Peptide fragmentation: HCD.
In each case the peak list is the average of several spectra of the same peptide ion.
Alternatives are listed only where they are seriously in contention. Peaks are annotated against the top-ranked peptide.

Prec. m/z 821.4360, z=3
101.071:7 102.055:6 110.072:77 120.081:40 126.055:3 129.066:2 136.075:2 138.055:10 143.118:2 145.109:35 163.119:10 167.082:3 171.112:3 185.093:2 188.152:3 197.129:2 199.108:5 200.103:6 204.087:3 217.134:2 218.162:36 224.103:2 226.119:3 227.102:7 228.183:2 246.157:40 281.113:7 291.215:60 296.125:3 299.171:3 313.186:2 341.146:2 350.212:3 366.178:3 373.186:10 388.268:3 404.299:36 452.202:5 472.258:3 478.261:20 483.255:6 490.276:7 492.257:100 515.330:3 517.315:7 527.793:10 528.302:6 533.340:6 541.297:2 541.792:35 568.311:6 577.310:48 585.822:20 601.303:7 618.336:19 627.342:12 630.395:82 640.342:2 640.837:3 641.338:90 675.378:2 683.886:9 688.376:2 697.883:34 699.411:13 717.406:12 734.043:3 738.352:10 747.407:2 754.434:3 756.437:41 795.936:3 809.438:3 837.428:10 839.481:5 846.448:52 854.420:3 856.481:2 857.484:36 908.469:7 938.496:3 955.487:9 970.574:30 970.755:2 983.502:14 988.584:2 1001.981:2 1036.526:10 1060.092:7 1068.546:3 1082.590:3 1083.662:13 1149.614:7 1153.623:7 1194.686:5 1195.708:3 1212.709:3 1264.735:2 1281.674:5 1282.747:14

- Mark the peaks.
  291.215 y1; 404.299 y2; 533.340 y3; 630.395 y4; 854.420 y6; 1068.546 y8; 246.157 b1; 490.276 b3; 618.336 b4; 717.406 b5; 846.448 b6; 983.502 b7; 492.257 b7(2+); 541.792 b8(2+); 1153.623 b9; 577.310 b9(2+); 1281.674 b10; 641.338 b10(2+); 697.883 b11(2+); 515.330 y3-18; 350.212 y5-98(2+); 756.437 y6-98; 857.484 y7-98; 970.574 y8-98; 1083.662 y9-98; 1282.747 y11-98; 1060.092 y18-98(2+); 601.303 b4-17; 483.255 b7-18(2+); 568.311 b9-18(2+); 795.936 b13-18(2+); 218.162 a1; 143.118 internal-VA-28; 171.112 internal-VA; 199.108 internal-PE-28; 200.103 internal-AQ; 227.102 internal-PE; 299.171 internal-VAQ; 313.186 internal-AQL; 366.178 internal-VEH; 373.186 internal-PFQ; 472.258 internal-PFQV; 738.352 internal-PFQVEH; 101.071 Imm-Q; 102.055 Imm-E; 110.072 Imm-H; 120.081 Imm-F; 145.109 tag ion

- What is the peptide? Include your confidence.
  [iTRAQ4plex]-TPFQVEHVAQLLTGS[Phospho]PELK[iTRAQ4plex] (99%)

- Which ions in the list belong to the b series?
  b1, b3, b4, b5, b6, b7, b8, b9, b10 and b11.

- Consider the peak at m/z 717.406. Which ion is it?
  The peak at m/z 717.406 belongs to b5, i.e. the first 5 residues (TPFQV), charge 1+.

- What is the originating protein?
  m7GpppX diphosphatase (Dcps, Q9DAR7), residues 86 to 104.